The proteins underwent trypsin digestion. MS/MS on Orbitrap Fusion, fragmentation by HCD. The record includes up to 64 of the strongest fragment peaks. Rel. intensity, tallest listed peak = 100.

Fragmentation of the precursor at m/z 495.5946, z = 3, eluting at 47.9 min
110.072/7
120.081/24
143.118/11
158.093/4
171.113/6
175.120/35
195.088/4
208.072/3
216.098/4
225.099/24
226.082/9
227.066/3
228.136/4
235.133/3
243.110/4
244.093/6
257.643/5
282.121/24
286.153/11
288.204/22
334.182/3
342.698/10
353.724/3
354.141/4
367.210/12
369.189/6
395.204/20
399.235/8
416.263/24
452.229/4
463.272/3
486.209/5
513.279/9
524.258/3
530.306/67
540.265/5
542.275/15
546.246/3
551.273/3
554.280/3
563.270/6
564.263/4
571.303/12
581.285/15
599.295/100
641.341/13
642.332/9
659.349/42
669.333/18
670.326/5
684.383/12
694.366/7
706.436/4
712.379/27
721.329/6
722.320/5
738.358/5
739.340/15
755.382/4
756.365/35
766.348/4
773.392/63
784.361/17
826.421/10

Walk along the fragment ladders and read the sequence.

The precursor is at m/z 495.5946, its charge is 3+, and its neutral mass is 1483.762 Da.

y series from the C-terminal end, starting value H2O + H+ (19.018):
y1 175.120: +156.102 = R
y2 288.204: +113.084 = L/I
y3 416.263: +128.059 = Q
y4 530.306: +114.043 = N
y5 659.349: +129.043 = E
y6 773.392: +114.043 = N
Mass difference, last y ion to MH+: 711.38 = a gap that this step does not resolve

Take a proton (1.007) as the start and read the b series from the N-terminus:
b2 225.099: +224.092 = a gap that may be H + S (this step gives no order)
b3 282.121: +57.022 = G
b4 395.204: +113.083 = L/I
b5 542.275: +147.071 = F
b6 599.295: +57.020 = G
b7 712.379: +113.084 = L/I
b8 826.421: +114.042 = N

These singly charged ions give only part of the sequence: <gap 224.092>GLFGLNENQLR. L = Leu or Ile.

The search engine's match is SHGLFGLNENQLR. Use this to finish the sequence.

224.092 = SH (calculated 224.091)
Total: 1483.753 Da calculated, 1483.762 Da from the precursor.

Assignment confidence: secure
Explained peaks: imm(H) = 110.07, imm(F) = 120.08, internal GL-CO = 143.12, y1-NH3 = 158.09, internal GL = 171.11, y1 = 175.12, internal HG = 195.09, internal NE-CO = 216.10, b2 = 225.10, internal NE-H2O = 226.08, internal LN = 228.14, internal NQ = 243.11, internal NE = 244.09, b3 = 282.12, y2 = 288.20, a4 = 367.21, b4 = 395.20, y3-NH3 = 399.24, y3 = 416.26, y4-NH3 = 513.28, b5-H2O = 524.26, y4 = 530.31, b5 = 542.28, a6 = 571.30, b6-H2O = 581.29, b6 = 599.30, y5-H2O = 641.34, y5 = 659.35, a7 = 684.38, b7-H2O = 694.37, b7 = 712.38, y6-H2O = 755.38, y6-NH3 = 756.37, y6 = 773.39, b8 = 826.42